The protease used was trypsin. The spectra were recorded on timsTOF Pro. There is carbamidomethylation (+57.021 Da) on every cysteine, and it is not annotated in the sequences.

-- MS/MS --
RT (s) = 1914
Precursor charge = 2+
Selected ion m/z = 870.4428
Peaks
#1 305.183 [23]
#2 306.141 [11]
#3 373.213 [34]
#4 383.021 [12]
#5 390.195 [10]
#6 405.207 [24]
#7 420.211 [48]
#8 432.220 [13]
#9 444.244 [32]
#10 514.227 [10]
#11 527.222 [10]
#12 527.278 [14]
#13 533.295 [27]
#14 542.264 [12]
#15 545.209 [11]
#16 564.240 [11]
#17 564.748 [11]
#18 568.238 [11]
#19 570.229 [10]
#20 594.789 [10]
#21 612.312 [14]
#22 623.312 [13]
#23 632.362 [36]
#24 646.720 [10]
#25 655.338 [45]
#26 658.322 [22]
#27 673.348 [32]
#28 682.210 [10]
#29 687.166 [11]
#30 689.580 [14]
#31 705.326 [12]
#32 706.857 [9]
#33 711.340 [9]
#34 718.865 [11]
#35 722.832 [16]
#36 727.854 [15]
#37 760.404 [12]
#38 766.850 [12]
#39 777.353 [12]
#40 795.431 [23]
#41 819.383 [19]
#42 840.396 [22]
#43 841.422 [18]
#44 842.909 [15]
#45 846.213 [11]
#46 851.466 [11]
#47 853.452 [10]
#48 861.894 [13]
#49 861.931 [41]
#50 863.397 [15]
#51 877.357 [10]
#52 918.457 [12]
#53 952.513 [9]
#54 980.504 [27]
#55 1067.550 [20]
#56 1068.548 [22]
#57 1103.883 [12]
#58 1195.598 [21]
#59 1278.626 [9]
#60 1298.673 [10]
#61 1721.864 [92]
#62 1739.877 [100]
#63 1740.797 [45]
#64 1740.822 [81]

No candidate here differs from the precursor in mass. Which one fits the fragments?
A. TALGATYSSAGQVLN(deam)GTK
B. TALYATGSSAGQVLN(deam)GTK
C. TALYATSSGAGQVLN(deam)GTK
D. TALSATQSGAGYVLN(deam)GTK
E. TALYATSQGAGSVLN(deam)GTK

Answer: D

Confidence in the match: 0.95
Annotated peaks: 305.183 y3 | 373.213 b4 | 420.211 y4 | 444.244 b5 | 527.278 b6-H2O | 533.295 y5 | 632.362 y6 | 655.338 b7-H2O | 673.348 b7 | 718.865 y15-H2O^2+ | 727.854 y15^2+ | 795.431 y7 | 861.931 parent-NH3^2+ | 980.504 y10 | 1067.550 y11 | 1068.548 y11 13C | 1195.598 y12 | 1278.626 y13-H2O | 1739.877 parent